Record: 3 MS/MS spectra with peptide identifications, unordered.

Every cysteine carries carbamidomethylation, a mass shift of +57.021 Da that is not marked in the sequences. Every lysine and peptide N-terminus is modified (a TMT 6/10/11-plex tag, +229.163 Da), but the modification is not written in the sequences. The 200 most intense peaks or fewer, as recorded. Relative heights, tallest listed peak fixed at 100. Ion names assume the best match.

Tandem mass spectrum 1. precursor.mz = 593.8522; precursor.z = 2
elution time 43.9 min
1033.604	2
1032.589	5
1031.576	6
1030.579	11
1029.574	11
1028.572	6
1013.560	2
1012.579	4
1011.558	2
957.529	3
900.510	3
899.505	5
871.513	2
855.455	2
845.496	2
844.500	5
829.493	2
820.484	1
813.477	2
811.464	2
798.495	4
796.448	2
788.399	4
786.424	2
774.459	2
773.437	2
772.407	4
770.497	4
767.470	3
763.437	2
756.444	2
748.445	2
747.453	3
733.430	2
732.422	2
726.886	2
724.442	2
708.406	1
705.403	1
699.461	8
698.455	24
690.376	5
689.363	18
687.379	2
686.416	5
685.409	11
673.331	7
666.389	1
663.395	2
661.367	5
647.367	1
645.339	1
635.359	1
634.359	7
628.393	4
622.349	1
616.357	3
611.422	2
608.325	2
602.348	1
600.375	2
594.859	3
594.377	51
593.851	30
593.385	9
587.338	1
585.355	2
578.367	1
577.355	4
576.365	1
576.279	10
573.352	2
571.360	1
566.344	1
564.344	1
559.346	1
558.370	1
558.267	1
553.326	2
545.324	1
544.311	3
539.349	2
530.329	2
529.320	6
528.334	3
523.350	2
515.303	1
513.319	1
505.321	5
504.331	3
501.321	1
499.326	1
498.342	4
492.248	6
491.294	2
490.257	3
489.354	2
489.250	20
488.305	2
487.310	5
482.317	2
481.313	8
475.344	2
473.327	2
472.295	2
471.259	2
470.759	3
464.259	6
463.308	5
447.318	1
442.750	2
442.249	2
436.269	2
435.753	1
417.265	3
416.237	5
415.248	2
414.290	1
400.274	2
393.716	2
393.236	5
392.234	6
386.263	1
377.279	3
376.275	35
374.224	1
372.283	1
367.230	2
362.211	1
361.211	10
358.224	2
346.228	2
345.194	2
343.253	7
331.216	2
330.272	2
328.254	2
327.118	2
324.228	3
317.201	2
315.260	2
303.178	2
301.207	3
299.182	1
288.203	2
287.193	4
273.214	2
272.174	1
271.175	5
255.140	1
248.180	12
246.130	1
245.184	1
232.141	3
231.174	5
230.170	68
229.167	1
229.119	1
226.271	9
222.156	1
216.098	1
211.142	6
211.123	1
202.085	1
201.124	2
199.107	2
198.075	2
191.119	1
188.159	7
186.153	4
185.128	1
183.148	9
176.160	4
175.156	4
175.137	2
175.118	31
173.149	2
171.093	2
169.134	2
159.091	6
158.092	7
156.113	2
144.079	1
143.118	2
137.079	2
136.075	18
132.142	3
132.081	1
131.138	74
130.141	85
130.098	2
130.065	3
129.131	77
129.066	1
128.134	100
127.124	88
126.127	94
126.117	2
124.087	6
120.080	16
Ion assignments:
| m/z | ion |
|---|---|
| 126.117 | reporter ion |
| 126.127 | reporter ion |
| 127.124 | reporter ion |
| 128.134 | reporter ion |
| 129.131 | reporter ion |
| 130.141 | reporter ion |
| 131.138 | reporter ion |
| 132.142 | reporter ion M+1 |
| 158.092 | y(1)-NH3 |
| 175.118 | y(1) |
| 230.170 | intact tag |
| 231.174 | intact tag M+1 |
| 271.175 | y(2)-NH3 |
| 287.193 | b(1) |
| 288.203 | y(2) |
| 324.228 | int(LPL) |
| 346.228 | a(2) |
| 374.224 | b(2) |
| 442.249 | y(8)-NH3^2 |
| 442.750 | y(8)-NH3^2 M+1 |
| 481.313 | y(4)-NH3 |
| 482.317 | y(4)-NH3 M+1 |
| 489.250 | b(3) |
| 490.257 | b(3) M+1 |
| 498.342 | y(4) |
| 558.267 | b(4)-H2O |
| 576.279 | b(4) |
| 593.851 | p^2 |
| 611.422 | y(5) |
| 661.367 | a(5) |
| 689.363 | b(5) |
| 698.455 | y(6) |
| 699.461 | y(6) M+1 |
| 786.424 | b(6) |
| 796.448 | y(7)-NH3 |
| 813.477 | y(7) |
| 899.505 | b(7) |
| 900.510 | b(7) M+1 |
| 1012.579 | b(8) |
Rank 1: GSN(+0.98)SLPLLR, secure, 99%
Mods: deamidation on N3
Theoretical neutral mass: 1185.6920 Da
Precursor error: -1.8 ppm
Protein: Transmembrane protein 33 (TMEM33, P57088)
Residues whose order the peaks leave open: none

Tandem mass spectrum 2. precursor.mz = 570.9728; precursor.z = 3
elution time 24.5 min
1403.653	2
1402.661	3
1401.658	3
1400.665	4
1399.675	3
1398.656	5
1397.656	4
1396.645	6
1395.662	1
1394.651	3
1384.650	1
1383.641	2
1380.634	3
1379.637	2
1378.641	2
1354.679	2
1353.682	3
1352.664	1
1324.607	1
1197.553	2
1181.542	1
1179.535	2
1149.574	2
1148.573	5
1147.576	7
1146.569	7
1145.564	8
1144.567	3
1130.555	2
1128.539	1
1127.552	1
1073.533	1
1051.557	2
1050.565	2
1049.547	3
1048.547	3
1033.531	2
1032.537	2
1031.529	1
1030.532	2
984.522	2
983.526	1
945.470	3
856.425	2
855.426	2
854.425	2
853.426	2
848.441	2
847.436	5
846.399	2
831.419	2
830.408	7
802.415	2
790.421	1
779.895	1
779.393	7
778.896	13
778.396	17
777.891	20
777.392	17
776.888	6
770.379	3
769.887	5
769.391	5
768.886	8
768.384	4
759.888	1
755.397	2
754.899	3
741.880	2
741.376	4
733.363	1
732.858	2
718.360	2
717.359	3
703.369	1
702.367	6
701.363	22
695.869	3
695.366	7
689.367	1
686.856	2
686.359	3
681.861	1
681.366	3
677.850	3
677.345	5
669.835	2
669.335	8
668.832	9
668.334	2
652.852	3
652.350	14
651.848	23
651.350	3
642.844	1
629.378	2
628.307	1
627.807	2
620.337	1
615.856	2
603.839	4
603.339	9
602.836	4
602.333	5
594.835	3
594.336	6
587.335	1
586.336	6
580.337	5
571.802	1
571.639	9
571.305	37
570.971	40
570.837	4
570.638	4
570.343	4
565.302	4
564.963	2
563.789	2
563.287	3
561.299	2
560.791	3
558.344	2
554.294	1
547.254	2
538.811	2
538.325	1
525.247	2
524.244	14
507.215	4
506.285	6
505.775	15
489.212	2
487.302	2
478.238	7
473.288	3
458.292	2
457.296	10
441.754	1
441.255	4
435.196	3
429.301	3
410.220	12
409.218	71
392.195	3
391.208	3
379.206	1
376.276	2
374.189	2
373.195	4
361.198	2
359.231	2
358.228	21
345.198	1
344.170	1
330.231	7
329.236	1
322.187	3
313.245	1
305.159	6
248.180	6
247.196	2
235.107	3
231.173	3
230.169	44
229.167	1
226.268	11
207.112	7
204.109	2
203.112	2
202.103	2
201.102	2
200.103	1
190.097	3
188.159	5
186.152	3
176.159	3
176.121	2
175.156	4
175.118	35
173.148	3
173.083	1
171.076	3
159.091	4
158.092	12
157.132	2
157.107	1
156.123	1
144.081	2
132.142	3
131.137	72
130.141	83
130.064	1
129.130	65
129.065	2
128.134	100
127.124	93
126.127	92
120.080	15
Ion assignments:
| m/z | ion |
|---|---|
| 120.080 | immonium F |
| 126.127 | reporter ion |
| 127.124 | reporter ion |
| 128.134 | reporter ion |
| 129.130 | reporter ion |
| 130.141 | reporter ion |
| 131.137 | reporter ion |
| 132.142 | reporter ion M+1 |
| 157.107 | y(1)-H2O |
| 158.092 | y(1)-NH3 |
| 175.118 | y(1) |
| 176.121 | y(1) M+1 |
| 207.112 | int(SF-CO) |
| 230.169 | intact tag |
| 231.173 | intact tag M+1 |
| 235.107 | int(SF) |
| 305.159 | y(2)-NH3 |
| 322.187 | y(2) |
| 330.231 | a(1) |
| 358.228 | b(1) |
| 359.231 | b(1) M+1 |
| 391.208 | y(3)-H2O |
| 392.195 | y(3)-NH3 |
| 409.218 | y(3) |
| 410.220 | y(3) M+1 |
| 429.301 | a(2) |
| 441.255 | y(5)^2 |
| 441.754 | y(5)^2 M+1 |
| 457.296 | b(2) |
| 473.288 | int(KN(+0.98)) |
| 505.775 | y(6)^2 |
| 507.215 | y(4)-NH3 |
| 524.244 | y(4) |
| 525.247 | y(4) M+1 |
| 558.344 | a(3) |
| 563.287 | y(7)^2 |
| 563.789 | y(7)^2 M+1 |
| 564.963 | p-H2O^3 |
| 565.302 | p-NH3^3 |
| 570.971 | p^3 |
| 571.305 | p^3 M+1 |
| 571.639 | p^3 M+2 |
| 586.336 | b(3) |
| 587.335 | b(3) M+1 |
| 594.336 | b(6)^2 |
| 594.835 | b(6)^2 M+1 |
| 602.333 | int(DEK) |
| 627.807 | y(8)^2 |
| 628.307 | y(8)^2 M+1 |
| 642.844 | b(7)-H2O^2 |
| 651.848 | b(7)^2 |
| 652.350 | b(7)^2 M+1 |
| 652.852 | b(7)^2 M+2 |
| 668.334 | y(9)-H2O^2 |
| 668.832 | y(9)-NH3^2 |
| 669.335 | y(9)-NH3^2 M+1 |
| 669.835 | y(9)-NH3^2 M+2 |
| 677.345 | y(9)^2 |
| 677.850 | y(9)^2 M+1 |
| 686.359 | b(8)-H2O^2 |
| 686.856 | b(8)-H2O^2 M+1 |
| 689.367 | int(EKN(+0.98)S) |
| 695.366 | b(8)^2 |
| 695.869 | b(8)^2 M+1 |
| 701.363 | b(4) |
| 702.367 | b(4) M+1 |
| 703.369 | b(4) M+2 |
| 717.359 | int(DEKN(+0.98)) |
| 718.360 | int(DEKN(+0.98)) M+1 |
| 759.888 | b(9)-H2O^2 |
| 802.415 | a(5) |
| 830.408 | b(5) |
| 1353.682 | y(9) |
| 1354.679 | y(9) M+1 |
Rank 1: QVEDEKN(+0.98)SFR, secure, 99%
Mods: deamidation on N7
Theoretical neutral mass: 1709.8990 Da
Precursor error: -1.4 ppm
Protein: Myosin-9 (MYH9, P35579)
Residues whose order the peaks leave open: none

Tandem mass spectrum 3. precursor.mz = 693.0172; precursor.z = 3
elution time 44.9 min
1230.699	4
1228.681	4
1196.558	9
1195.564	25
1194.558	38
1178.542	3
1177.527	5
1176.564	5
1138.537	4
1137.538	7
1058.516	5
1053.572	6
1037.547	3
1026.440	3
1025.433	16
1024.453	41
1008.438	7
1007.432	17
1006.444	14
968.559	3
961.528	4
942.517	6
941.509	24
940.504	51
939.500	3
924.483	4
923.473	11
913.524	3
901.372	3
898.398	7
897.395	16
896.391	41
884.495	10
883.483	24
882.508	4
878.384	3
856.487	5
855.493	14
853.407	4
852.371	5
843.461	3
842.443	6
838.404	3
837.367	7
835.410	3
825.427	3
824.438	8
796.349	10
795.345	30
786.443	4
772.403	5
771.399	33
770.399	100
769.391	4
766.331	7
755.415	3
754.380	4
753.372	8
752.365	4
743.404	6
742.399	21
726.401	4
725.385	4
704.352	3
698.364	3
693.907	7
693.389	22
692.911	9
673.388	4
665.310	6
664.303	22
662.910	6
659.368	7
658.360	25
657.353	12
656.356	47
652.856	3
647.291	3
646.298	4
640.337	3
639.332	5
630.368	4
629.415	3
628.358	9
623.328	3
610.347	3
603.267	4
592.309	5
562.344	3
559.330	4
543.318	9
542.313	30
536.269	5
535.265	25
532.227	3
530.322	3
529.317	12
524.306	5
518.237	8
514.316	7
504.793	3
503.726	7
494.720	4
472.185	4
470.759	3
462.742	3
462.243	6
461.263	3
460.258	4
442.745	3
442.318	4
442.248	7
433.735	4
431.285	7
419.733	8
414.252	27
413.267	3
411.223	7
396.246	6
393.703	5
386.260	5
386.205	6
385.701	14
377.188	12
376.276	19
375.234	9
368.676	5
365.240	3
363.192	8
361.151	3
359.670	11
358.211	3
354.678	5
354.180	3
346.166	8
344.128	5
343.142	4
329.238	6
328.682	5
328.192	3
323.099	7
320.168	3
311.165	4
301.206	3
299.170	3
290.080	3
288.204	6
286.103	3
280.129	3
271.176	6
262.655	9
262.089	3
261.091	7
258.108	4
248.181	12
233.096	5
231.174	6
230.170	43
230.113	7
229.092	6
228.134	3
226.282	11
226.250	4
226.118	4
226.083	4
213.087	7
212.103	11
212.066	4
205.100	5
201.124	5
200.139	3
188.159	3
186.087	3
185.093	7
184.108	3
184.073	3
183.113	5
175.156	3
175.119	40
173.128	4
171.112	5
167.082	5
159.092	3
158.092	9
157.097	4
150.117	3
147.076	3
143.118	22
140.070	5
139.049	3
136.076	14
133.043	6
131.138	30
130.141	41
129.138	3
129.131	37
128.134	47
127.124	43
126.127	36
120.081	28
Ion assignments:
| m/z | ion |
|---|---|
| 126.127 | reporter ion |
| 127.124 | reporter ion |
| 128.134 | reporter ion |
| 129.131 | reporter ion |
| 129.138 | reporter ion |
| 130.141 | reporter ion |
| 131.138 | reporter ion |
| 133.043 | immonium C(cam) |
| 143.118 | int(IG-CO) |
| 158.092 | y(1)-NH3 |
| 171.112 | int(IG) |
| 173.128 | int(SL-CO) |
| 175.119 | y(1) |
| 183.113 | int(SL-H2O) |
| 200.139 | int(NI-CO) |
| 201.124 | int(SL) |
| 205.100 | int(TM-CO) |
| 212.103 | int(QT-H2O) |
| 228.134 | int(NI) |
| 229.092 | int(NN) |
| 230.113 | int(QT) |
| 230.170 | intact tag |
| 231.174 | intact tag M+1 |
| 233.096 | int(TM) |
| 261.091 | int(ME) |
| 271.176 | y(2)-NH3 |
| 288.204 | y(2) |
| 290.080 | int(EC) |
| 299.170 | int(GIQ) |
| 343.142 | int(QTM-H2O) |
| 358.211 | y(3)-NH3 |
| 361.151 | int(QTM) |
| 375.234 | y(3) |
| 386.260 | a(2) |
| 396.246 | b(2)-H2O |
| 414.252 | b(2) |
| 503.726 | y(8)-H2O^2 |
| 514.316 | a(3) |
| 518.237 | y(4)-NH3 |
| 524.306 | b(3)-H2O |
| 535.265 | y(4) |
| 536.269 | y(4) M+1 |
| 542.313 | b(3) |
| 543.318 | b(3) M+1 |
| 628.358 | a(4) |
| 639.332 | b(4)-NH3 |
| 640.337 | b(4)-NH3 M+1 |
| 646.298 | y(5)-H2O |
| 656.356 | b(4) |
| 657.353 | b(4) M+1 |
| 664.303 | y(5) |
| 665.310 | y(5) M+1 |
| 742.399 | a(5) |
| 743.404 | a(5) M+1 |
| 753.372 | b(5)-NH3 |
| 754.380 | b(5)-NH3 M+1 |
| 770.399 | b(5) |
| 771.399 | b(5) M+1 |
| 772.403 | b(5) M+2 |
| 795.345 | y(6) |
| 796.349 | y(6) M+1 |
| 855.493 | a(6) |
| 878.384 | y(7)-H2O |
| 883.483 | b(6) |
| 896.391 | y(7) |
| 897.395 | y(7) M+1 |
| 898.398 | y(7) M+2 |
| 923.473 | b(7)-NH3 |
| 924.483 | b(7)-NH3 M+1 |
| 940.504 | b(7) |
| 941.509 | b(7) M+1 |
| 942.517 | b(7) M+2 |
| 1006.444 | y(8)-H2O |
| 1007.432 | y(8)-NH3 |
| 1008.438 | y(8)-NH3 M+1 |
| 1024.453 | y(8) |
| 1137.538 | y(9) |
| 1138.537 | y(9) M+1 |
| 1177.527 | y(10)-NH3 |
| 1194.558 | y(10) |
| 1195.564 | y(10) M+1 |
| 1196.558 | y(10) M+2 |
Rank 1: PSQNNIGIQTMECSLR, secure, 99%
Mods: only the fixed ones
Theoretical neutral mass: 2076.0295 Da
Precursor error: +0.1 ppm
Protein: TP53-binding protein 1 (TP53BP1, Q12888)
Residues whose order the peaks leave open: P1-S2

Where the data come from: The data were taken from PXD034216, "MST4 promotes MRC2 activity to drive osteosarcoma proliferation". The sample material stems from Homo sapiens. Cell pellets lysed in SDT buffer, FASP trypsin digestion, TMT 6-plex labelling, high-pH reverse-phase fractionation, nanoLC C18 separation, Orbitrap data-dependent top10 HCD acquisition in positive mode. Sample details: strain: SaOS-2; material: osteosarcoma cells; tmt mix: MST4 overexpression and empty vector control, three replicates each. The proteins underwent trypsin digestion. The mass spectrometer used was Orbitrap Fusion, with HCD as the fragmentation method.